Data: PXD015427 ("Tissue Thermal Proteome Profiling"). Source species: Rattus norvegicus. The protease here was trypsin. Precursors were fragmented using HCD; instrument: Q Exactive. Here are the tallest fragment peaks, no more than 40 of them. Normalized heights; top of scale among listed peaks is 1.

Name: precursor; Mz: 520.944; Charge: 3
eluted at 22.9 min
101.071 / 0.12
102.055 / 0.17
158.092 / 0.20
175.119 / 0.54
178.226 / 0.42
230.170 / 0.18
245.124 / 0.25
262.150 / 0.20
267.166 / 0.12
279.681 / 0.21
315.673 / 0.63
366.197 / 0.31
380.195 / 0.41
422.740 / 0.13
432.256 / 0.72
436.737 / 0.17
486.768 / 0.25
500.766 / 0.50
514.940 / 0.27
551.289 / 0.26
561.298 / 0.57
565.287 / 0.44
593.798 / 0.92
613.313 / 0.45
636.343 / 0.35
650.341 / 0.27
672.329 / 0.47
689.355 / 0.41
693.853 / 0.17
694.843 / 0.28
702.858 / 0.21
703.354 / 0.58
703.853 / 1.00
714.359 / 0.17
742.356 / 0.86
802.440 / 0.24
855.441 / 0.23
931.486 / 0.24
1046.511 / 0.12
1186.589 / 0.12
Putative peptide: (tmt)-ERDELQEGLSR
Certainty: high, 99%
Mods: a TMT 6/10/11-plex tag on the N-terminus | Elemental formula: C61[13C]4H110N19[15N]O24 | Calculated mass: 1559.8106 Da | Intensity explained: 70% | Precursor neutral mass: 1559.810 Da
Fragment annotation:
101.071  Q immonium
102.055  E immonium
158.092  y1-17
175.119  y1
230.170  cleaved tag
245.124  y2-17
262.150  y2
315.673  b3(2+)
380.195  b4(2+)
432.256  y4
436.737  b5(2+)
500.766  b6(2+)
514.940  precursor-18(3+)
561.298  y5
565.287  b7(2+)
593.798  b8(2+)
613.313  b3-17
650.341  b9(2+)
672.329  y6-17
689.355  y6
693.853  b10(2+)
742.356  b4-17
802.440  y7
855.441  b5-17
931.486  y8
1046.511  y9
1186.589  b8